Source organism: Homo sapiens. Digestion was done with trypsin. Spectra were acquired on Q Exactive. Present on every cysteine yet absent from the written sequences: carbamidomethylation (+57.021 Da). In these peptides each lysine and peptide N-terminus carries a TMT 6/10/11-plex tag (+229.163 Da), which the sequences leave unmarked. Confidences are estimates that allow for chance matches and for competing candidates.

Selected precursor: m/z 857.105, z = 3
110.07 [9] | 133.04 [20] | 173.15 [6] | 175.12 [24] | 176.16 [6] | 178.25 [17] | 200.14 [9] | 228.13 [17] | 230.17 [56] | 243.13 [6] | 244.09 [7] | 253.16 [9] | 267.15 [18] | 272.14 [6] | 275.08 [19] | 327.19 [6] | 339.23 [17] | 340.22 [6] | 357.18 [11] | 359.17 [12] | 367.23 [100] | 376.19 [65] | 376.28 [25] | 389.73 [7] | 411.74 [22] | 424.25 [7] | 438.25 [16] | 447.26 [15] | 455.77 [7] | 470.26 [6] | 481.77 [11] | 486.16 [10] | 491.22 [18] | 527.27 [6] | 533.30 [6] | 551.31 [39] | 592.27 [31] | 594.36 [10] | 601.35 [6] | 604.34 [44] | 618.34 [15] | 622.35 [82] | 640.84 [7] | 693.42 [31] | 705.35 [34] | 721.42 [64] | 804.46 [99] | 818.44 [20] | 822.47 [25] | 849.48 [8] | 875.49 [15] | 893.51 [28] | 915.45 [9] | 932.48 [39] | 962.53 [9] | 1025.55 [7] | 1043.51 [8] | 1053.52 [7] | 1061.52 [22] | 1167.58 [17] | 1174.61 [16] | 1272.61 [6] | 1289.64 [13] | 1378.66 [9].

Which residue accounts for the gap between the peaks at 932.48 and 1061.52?
The separation is 129.04, consistent with glutamate (E) at residue mass 129.04.

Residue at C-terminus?
Arginine, R.

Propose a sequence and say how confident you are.
HPSAVTACNLDLENLITDSNR - 0.99

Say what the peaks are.
b1 367.23; b6-H2O 804.46; b4 622.35; y3 376.19; b5 721.42; tag ion 230.17; b4-H2O 604.34; b3 551.31; y8 932.48; y6 705.35; y5 592.27; a5 693.42; b7 893.51; b6 822.47; y1 175.12; b6(2+) 411.74; y9 1061.52; y7 818.44; imm. C(cam) 133.04; CN internal 275.08; b3-H2O(2+) 267.15; y4 491.22; a1 339.23; b9 1167.58; NL internal 228.13; b7-H2O(2+) 438.25; y10 1174.61; b7-H2O 875.49; b7(2+) 447.26; y11 1289.64; y3-NH3 359.17; LEN internal 357.18; a4 594.36; b11-NH3 1378.66; imm. H 110.07; NL-CO internal 200.14; y8-NH3 915.45; y9-H2O 1043.51; EN internal 244.09; b10(2+) 640.84; b8(2+) 527.27; LE internal 243.13; LENL internal 470.26; y2-NH3 272.14; y11-NH3 1272.61; b3-H2O 533.30

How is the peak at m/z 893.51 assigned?
m/z 893.51 is b7: the first 7 residues (HPSAVTA), charge 1+.

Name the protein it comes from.
Coatomer subunit gamma-2 (COPG2, Q9UBF2), residues 318 to 338.

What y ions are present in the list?
y1, y3, y4, y5, y6, y7, y8, y9, y10 and y11.

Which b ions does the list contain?
b1, b3, b4, b5, b6, b7, b8, b9 and b10.